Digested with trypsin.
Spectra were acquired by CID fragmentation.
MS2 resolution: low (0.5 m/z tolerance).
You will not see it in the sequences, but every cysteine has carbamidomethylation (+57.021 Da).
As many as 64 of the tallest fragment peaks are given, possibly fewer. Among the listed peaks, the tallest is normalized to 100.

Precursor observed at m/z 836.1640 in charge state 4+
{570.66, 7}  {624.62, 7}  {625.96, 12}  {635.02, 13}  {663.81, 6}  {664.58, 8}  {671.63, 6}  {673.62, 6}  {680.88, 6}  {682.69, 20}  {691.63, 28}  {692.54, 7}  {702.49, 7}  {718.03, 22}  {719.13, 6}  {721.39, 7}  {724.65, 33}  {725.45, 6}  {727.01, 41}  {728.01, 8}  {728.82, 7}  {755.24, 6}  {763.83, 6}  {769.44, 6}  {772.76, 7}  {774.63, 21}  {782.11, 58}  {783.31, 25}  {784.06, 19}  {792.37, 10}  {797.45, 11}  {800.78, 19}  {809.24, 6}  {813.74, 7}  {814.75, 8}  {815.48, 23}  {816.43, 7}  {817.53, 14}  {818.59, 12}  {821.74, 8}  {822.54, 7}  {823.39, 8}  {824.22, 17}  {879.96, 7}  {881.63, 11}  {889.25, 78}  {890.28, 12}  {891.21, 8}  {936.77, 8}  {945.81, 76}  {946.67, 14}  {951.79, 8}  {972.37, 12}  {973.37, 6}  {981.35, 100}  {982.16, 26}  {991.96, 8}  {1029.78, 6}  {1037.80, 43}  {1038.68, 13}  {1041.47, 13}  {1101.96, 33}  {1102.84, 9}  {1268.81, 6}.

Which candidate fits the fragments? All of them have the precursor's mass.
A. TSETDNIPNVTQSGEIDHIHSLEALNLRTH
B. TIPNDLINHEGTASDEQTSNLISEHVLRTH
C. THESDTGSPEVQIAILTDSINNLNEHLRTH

C (THESDTGSPEVQIAILTDSINNLNEHLRTH). The number of matched b and y ions is 6 for A, 4 for B and 24 for C.

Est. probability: 0.99
Annotated peaks: 635.02 = b12 2+, 691.63 = b13 2+, 724.65 = y12 2+, 727.01 = b14 2+, 782.11 = y13 2+, 792.37 = y6, 797.45 = b8-H2O, 815.48 = b8, 816.43 = b8 13C, 881.63 = b17-H2O 2+, 889.25 = y15 2+, 945.81 = y16 2+, 981.35 = y17 2+, 1037.80 = y18 2+, 1041.47 = b10, 1101.96 = y19 2+